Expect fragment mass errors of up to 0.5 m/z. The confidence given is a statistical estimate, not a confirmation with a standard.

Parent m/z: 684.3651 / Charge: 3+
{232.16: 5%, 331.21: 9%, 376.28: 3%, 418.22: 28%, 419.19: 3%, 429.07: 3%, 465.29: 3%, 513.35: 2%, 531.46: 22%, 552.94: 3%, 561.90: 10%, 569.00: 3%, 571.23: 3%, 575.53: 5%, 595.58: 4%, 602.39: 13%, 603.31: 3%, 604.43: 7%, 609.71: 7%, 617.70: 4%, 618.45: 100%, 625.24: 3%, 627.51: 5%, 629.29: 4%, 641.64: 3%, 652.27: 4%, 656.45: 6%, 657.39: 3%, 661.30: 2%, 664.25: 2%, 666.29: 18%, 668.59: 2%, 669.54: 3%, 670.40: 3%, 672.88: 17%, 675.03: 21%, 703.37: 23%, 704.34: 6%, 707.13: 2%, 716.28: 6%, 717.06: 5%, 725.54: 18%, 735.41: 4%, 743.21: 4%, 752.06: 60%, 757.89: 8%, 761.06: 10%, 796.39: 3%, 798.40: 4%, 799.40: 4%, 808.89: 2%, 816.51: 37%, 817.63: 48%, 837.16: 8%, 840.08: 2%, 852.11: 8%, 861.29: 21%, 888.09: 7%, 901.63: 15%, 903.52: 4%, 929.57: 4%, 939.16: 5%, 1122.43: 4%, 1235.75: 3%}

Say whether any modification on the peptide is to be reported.
Yes; a TMT 6/10/11-plex tag on the N-terminus and carbamidomethylation on C4.

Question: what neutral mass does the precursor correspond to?
From (m/z − 1.00728) × 3 we get 2050.073 Da.

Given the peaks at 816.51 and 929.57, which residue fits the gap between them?
The observed gap, 113.06, agrees with the residue mass of leucine or isoleucine (L/I), 113.08.

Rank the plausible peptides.
(+229.16)-TIMC(+57.02)TGDNILTAISVGR - 99%

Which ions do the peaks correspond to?
y2	232.16
y3 or b1	331.21
y4	418.22
y4 isotope	419.19
y9++	465.29
y5	531.46
b8++	561.90
y6	602.39
y6 isotope	603.31
b9++	618.45
b10-H2O++ or b10-NH3++	666.29
b10++	675.03
y7	703.37
y7 isotope	704.34
b11++	725.54
b4	735.41
b12-H2O++	752.06
b12++	761.06
y8	816.51
b13++	817.63
b14-H2O++ or y16-H2O++	852.11
b14++ or y16++	861.29
b15-H2O++	901.63
y9	929.57
b16++	939.16
b8	1122.43

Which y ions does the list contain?
y2, y4, y5, y6, y7, y8 and y9.

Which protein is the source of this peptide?
Vacuolar cation-transporting ATPase YPK9 (YPK9, Q12697), residues 1049 to 1065.